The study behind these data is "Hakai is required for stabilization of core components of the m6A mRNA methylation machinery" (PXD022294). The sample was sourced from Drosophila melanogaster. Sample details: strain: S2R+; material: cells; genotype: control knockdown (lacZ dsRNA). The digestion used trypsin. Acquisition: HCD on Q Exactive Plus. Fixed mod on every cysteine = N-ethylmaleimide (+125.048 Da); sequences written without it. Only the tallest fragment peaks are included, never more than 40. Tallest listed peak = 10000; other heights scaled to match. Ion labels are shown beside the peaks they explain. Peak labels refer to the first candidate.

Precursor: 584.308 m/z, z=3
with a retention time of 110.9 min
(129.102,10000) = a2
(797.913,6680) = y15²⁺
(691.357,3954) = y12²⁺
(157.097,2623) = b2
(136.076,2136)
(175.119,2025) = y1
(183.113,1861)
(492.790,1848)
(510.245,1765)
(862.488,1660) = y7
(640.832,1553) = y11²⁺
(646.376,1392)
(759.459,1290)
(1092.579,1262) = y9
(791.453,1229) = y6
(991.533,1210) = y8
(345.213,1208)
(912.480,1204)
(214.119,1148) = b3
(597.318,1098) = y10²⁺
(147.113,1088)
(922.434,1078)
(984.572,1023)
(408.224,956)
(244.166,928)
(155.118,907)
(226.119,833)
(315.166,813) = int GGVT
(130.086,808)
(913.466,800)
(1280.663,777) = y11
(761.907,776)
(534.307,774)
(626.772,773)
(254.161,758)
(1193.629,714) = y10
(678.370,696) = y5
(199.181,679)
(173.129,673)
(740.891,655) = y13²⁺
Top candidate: GVGGVTSTTEALNNFKR (0.99)
Theoretical neutral mass: 1749.9010 Da; Share of listed intensity explained: 60%; From protein: Mediator of RNA polymerase II transcription subunit 13 (skd, Q7KTX8); Location: 771-787